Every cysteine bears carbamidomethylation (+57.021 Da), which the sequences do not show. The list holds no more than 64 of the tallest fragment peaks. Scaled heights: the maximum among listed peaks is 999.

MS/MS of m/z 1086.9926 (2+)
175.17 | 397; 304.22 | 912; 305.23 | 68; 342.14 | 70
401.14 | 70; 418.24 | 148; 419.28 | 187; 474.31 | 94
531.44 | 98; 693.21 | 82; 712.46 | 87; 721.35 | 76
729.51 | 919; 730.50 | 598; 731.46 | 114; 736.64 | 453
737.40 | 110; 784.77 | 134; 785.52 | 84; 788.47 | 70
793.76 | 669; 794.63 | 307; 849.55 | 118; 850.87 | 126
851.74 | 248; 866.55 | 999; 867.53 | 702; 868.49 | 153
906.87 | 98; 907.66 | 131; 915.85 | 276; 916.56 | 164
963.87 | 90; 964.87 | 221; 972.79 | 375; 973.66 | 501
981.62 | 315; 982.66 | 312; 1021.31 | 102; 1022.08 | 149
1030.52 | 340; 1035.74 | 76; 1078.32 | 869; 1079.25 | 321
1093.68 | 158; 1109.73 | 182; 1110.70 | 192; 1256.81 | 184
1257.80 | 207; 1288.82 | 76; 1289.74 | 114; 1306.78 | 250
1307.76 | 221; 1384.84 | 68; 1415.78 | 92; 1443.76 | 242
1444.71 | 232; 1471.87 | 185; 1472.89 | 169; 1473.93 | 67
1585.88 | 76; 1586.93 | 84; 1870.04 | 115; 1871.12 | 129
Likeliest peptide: IN[Deamidated]NEDN[Deamidated]SQFKDHPTLNER, probability 30% or INNEDN[Deamidated]SQ[Deamidated]FKDHPTLNER, probability 25% or IN[Deamidated]NEDNSQFKDHPTLN[Deamidated]ER, probability 10% or INNEDN[Deamidated]SQFKDHPTLN[Deamidated]ER, probability 10% or none of these, probability 25%
Localization is not certain.
Neutral mass: 2171.971 Da
Assignments, assuming the first:
  175.17 y1
  304.22 y2
  401.14 y3-NH3
  418.24 y3
  531.44 y4
  693.21 y11++
  712.46 y6-NH3
  729.51 y6
  736.64 y12++
  793.76 y13++
  849.55 y7-NH3
  851.74 y14++
  866.55 y7
  867.53 y7 isotope
  972.79 y16++
  981.62 y8
  1030.52 y17++
  1078.32 precursor-H2O++
  1109.73 y9
  1256.81 y10
  1289.74 b11-H2O
  1384.84 y11
  1444.71 b12
  1471.87 y12
  1472.89 y12 isotope
  1586.93 y13
  1870.04 b16
  1871.12 b16 isotope

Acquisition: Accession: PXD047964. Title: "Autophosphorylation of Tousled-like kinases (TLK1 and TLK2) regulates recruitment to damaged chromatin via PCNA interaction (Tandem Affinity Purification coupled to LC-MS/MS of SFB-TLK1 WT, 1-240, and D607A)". Species: Homo sapiens. The peptides come from proteins digested with trypsin. Acquisition instrument: Orbitrap Fusion Lumos. Fragment m/z values are accurate only to about 0.5.